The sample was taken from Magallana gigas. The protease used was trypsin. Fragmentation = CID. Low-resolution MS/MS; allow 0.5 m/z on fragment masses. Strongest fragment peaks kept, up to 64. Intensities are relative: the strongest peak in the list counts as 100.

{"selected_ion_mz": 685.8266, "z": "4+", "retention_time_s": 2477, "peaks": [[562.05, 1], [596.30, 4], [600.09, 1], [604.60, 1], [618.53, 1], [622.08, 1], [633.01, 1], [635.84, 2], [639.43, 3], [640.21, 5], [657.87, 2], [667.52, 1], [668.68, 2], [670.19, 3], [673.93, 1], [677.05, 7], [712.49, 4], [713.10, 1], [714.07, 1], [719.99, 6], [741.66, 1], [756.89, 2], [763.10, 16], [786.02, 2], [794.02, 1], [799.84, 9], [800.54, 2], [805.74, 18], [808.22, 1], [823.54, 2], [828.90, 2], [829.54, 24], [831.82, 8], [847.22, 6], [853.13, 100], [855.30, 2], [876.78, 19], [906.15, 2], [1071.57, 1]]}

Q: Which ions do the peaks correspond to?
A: y12²⁺ at 712.49, y19³⁺ at 763.10, y20-NH3³⁺ or y20-H2O³⁺ at 799.84, y20³⁺ at 805.74, y14²⁺ at 829.54, y22³⁺ at 853.13, y23³⁺ at 876.78

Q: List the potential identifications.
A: LAAAQEEIEKSM[Oxidation]STLNEKENEM[Oxidation]GR, 99%

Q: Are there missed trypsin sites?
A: Cleavage was missed after K10 and K18, for a total of 2.

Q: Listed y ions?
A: y12, y14, y19, y20, y22 and y23.

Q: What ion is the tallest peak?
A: The signal at m/z 853.13 is annotated y22³⁺: the last 22 residues (AAQEEIEKSMSTLNEKENEMGR), charge 3+.

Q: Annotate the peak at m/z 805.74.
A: m/z 805.74 is due to y20³⁺, that is, the last 20 residues (QEEIEKSMSTLNEKENEMGR), charge 3+.